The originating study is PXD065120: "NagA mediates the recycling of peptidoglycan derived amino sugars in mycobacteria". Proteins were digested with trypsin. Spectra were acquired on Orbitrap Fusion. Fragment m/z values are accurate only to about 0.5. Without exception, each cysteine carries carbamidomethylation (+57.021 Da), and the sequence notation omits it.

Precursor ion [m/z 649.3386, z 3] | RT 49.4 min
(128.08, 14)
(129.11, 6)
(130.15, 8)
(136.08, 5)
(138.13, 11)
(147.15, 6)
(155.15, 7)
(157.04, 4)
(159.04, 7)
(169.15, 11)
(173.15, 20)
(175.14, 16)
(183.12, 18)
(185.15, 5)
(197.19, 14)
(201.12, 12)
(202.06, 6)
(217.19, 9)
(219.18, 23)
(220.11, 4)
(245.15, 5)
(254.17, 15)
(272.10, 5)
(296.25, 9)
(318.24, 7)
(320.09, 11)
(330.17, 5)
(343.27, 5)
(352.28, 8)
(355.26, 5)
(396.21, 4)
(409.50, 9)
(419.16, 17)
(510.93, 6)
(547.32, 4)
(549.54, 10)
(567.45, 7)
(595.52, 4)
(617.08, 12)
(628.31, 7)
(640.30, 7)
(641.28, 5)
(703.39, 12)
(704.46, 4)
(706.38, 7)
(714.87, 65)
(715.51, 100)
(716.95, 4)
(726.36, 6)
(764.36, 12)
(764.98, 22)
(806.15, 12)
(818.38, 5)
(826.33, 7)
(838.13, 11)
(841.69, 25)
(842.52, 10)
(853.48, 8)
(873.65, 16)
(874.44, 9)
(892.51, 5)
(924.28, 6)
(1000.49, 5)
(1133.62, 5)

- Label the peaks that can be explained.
  y1 +R: 175.14
y6: 703.39
y6++: 352.28
y7 +D: 818.38
y9++ +SD: 510.93
y10 +L: 1133.62
y10++: 567.45
y11++ +V: 617.08
y13++ +PV: 714.87
y15++ +M(ox)V: 838.13
y16++ +A: 873.65
b2 +VT: 201.12
b3 +A: 272.10
b4 +M(ox): 419.16
b2-H2O: 183.12
b3-H2O: 254.17
a2: 173.15
y6 isotope: 704.46

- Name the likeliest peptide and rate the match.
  {"VTAM(ox)VPVVLSDDAETARR": "99%"}

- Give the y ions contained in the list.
  y1, y6, y7, y9, y10, y11, y13, y15 and y16.

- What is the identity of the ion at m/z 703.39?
  The identity of the m/z 703.39 peak is y6: the last 6 residues (AETARR), charge 1+.

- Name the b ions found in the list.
  b2, b3 and b4.

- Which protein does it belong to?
  Monooxygenase (MSMEG_5732, A0R477), residues 213 to 230; the same sequence is also encoded elsewhere (other genes: 1).